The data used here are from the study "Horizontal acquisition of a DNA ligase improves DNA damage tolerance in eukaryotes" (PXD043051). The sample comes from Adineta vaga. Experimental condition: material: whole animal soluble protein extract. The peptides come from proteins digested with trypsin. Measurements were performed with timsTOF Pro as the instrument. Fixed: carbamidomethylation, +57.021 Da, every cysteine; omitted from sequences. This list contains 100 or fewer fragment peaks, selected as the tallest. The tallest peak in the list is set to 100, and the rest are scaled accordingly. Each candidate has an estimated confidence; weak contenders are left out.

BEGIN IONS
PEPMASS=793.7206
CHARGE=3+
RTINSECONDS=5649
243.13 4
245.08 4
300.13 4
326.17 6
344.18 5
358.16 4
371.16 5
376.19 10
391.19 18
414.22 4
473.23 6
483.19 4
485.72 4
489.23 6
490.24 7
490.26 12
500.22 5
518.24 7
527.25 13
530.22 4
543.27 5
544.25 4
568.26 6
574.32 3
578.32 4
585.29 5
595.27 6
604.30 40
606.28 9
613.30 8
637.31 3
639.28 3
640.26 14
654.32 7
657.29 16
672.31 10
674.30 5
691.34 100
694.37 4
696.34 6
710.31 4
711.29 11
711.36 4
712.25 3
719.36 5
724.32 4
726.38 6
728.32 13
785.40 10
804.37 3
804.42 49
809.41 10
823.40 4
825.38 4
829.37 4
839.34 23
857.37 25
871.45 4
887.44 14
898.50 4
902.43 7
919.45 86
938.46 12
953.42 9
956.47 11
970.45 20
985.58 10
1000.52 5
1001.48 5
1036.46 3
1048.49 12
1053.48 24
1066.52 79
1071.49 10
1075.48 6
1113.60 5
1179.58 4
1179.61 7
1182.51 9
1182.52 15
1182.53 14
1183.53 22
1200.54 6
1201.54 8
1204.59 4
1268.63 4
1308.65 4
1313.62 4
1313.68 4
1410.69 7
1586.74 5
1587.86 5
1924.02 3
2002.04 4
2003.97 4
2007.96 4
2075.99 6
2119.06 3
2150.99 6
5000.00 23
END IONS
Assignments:
391.19	y3+ +TDR
490.26	y4+ +V
604.30	y5+ +N
691.34	y6+ +S
804.42	y7+ +L
919.45	y8+ +D
1066.52	y9+ +F
1179.61	y10+ +L
1308.65	y11+ +E
245.08	b2+ +DE
358.16	b3+ +L
657.29	b6+ +GNQ
728.32	b7+ +A
857.37	b8+ +E
970.45	b9+ +I
1071.49	b10+ +T
1200.54	b11+ +E
1313.62	b12+ +L
902.43	y8-NH3+
696.34	y12-H2O++
2003.97	y18-H2O+
640.26	b6-NH3+
710.31	b7-H2O+
711.29	b7-NH3+
953.42	b9-NH3+
1053.48	b10-H2O+
1182.53	b11-H2O+
829.37	a8+
243.13	internal EL
326.17	internal EIT-H2O
344.18	internal EIT
376.19	internal LFD
473.23	internal EITE
1201.54	b11+ M+1
Suggested sequence: DELGNQAEITELFDLSNVTDR
Estimated probability: 99%
Modified residues: none
Theoretical neutral mass: 2378.1238 Da
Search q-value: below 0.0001